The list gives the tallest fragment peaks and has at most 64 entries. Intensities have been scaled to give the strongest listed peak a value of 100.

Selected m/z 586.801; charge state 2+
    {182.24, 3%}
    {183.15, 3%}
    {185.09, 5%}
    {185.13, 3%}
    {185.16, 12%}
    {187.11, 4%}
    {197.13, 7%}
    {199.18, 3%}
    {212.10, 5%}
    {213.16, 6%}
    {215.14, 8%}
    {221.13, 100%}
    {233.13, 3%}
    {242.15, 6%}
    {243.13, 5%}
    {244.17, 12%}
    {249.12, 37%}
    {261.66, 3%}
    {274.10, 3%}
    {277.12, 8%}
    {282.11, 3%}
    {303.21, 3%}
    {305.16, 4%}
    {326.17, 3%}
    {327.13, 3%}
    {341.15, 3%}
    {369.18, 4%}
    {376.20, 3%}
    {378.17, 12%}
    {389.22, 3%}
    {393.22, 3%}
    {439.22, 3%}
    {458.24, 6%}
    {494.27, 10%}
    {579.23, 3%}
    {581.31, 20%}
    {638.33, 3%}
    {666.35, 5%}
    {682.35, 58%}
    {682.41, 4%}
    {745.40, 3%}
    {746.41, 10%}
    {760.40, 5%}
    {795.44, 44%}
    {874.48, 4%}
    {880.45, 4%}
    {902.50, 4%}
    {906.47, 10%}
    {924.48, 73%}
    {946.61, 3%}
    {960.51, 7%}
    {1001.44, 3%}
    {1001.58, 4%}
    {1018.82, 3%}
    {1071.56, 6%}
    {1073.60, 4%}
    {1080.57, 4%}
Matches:
1) TFELTSTAFR (confidence 99%)
Modifications: none
Molecular formula: C53H81N13O17
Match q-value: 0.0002
Protein: YbhB/YbcL family Raf kinase inhibitor-like protein (CT0600, Q8KET2)
Position in protein: 34-43
Measured neutral mass: 1171.587 Da
Cleavage: one end was not made by the enzyme
Order not shown by the fragments: A8-R10
Assigned peaks:
393.22	y3
494.27	y4
581.31	y5
682.35	y6
795.44	y7
924.48	y8
1071.56	y9
249.12	b2
378.17	b3
305.16	y2-NH3
376.20	y3-NH3
389.22	y7-H2O++
906.47	y8-H2O
221.13	a2
197.13	internal LT-H2O
215.14	internal LT
243.13	internal EL
277.12	internal FE

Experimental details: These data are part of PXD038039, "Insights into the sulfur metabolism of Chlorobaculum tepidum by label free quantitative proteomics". The biological material was derived from Chlorobaculum tepidum TLS. Recorded for this sample: material: whole cell lysate; time: 40 hours post incubation. Proteolysis was carried out with trypsin. Fragmentation | HCD.